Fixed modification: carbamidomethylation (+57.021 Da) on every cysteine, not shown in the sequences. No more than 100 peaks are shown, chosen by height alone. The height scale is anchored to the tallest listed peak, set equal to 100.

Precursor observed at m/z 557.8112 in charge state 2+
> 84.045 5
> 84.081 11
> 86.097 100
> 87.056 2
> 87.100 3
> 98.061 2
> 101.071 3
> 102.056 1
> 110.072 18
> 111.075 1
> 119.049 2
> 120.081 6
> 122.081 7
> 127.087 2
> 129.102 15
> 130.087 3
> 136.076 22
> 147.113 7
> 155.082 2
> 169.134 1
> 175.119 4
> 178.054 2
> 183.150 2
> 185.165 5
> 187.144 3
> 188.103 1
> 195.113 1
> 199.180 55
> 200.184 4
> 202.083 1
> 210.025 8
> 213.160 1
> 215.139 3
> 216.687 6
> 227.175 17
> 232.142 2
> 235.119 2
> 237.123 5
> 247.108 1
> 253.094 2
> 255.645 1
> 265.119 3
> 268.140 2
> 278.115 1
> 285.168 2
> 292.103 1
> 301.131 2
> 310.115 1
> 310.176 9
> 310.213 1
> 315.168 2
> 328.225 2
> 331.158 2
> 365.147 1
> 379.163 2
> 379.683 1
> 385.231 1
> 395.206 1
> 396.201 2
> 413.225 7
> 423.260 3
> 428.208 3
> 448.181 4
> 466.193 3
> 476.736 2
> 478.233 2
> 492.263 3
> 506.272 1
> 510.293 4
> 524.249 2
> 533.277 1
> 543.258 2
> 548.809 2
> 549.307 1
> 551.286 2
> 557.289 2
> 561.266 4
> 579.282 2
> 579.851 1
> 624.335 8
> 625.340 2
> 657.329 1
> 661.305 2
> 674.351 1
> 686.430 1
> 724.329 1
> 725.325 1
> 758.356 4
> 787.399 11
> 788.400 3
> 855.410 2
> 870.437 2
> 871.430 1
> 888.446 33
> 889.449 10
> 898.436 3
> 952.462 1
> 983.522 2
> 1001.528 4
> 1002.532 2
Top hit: LLTYNSLYK
P(correct): 99%
Other contenders: none close
Formula: C53H83N11O15
Calculated monoisotopic mass: 1113.6070 Da
Precursor mass error: +0.7 ppm
Matched intensity: 70%
Cleavages seen: 8 of 8
Source protein: Helicase MOV-10 (MOV10, Q9HCE1)
Species: Homo sapiens
Neutral mass: 1113.608 Da
Identified fragments:
y1 147.113
y2 310.176
y3 423.260
y4 510.293
y5 624.335
y6 787.399
y7 888.446
y8 1001.528
b2 227.175
b3 328.225
y1-H2O 129.102
y1-NH3 130.087
y7-H2O 870.437
y8-H2O 983.522
y8-H2O++ 492.263
b3-H2O 310.213
b6-H2O 674.351
a2 199.180
p-H2O++ 548.809
int LT-CO 187.144
int NS 202.083
int LT 215.139
int TY-CO 237.123
int TY-H2O 247.108
int TY 265.119
int YN 278.115
int NSL 315.168
int YNS 365.147
int TYN 379.163
int TYNS 466.193
int YNSL 478.233
imm(K-NH3) 84.081
imm(L/I) 86.097
imm(N) 87.056
imm(Y) 136.076
imm(L/I) isotope 87.100
a2 isotope 200.184
p-H2O++ isotope 549.307
y5 isotope 625.340
y6 isotope 788.400
y7 isotope 889.449
y8 isotope 1002.532

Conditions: Source species: Homo sapiens. Cleavage enzyme: trypsin.